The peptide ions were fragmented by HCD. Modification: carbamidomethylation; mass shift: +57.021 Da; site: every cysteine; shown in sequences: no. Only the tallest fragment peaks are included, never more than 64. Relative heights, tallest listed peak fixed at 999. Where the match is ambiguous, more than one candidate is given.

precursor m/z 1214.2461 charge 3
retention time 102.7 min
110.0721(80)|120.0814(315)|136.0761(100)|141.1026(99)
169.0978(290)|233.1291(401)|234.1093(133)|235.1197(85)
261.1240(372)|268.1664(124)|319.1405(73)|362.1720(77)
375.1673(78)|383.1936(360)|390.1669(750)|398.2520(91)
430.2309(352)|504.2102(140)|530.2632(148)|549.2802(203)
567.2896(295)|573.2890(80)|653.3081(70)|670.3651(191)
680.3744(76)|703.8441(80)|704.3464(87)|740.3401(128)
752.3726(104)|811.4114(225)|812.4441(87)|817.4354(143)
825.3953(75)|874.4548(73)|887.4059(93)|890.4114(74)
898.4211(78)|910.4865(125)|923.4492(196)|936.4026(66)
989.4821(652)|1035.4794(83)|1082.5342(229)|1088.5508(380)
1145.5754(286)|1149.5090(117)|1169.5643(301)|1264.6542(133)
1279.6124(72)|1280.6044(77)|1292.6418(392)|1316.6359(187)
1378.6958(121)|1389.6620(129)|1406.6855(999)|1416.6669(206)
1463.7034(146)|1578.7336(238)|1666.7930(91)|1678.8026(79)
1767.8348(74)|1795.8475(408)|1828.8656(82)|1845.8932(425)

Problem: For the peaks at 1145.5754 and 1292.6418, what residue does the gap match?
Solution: The observed gap, 147.0664, agrees with the residue mass of phenylalanine (F), 147.0684.

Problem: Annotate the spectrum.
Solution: imm(H) = 110.0721, imm(F) = 120.0814, imm(Y) = 136.0761, internal PA-CO = 141.1026, internal PA = 169.0978, internal PY-CO = 233.1291, y2 = 234.1093, internal HP = 235.1197, internal PY = 261.1240, internal PAV = 268.1664, internal GFN = 319.1405, internal VDF = 362.1720, internal NPY = 375.1673, internal PAVD = 383.1936, internal PYE = 390.1669, b3 = 398.2520, y4 = 430.2309, internal NPYE = 504.2102, internal PAVDF = 530.2632, y5-H2O = 549.2802, y5 = 567.2896, b11^2+ = 573.2890, b6 = 670.3651, y6 = 680.3744, b13^2+ = 703.8441, b13^2+ isotope = 704.3464, b14^2+ = 752.3726, y7 = 811.4114, b7 = 817.4354, b15-NH3^2+ = 825.3953, b8 = 874.4548, b16^2+ = 898.4211, y8 = 910.4865, y17^2+ = 923.4492, b9 = 989.4821, y10 = 1082.5342, b10 = 1088.5508, b11 = 1145.5754, y11 = 1169.5643, a12 = 1264.6542, b12 = 1292.6418, y12 = 1316.6359, a13 = 1378.6958, b13-NH3 = 1389.6620, b13 = 1406.6855, y13 = 1463.7034, y14 = 1578.7336, b15 = 1666.7930, b16 = 1795.8475, y17-NH3 = 1828.8656, y17 = 1845.8932

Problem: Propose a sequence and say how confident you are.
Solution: RLQSGQFGDVGFNPYEPAVDFFSGDVMIHPVTN
Conf.: firm, 99%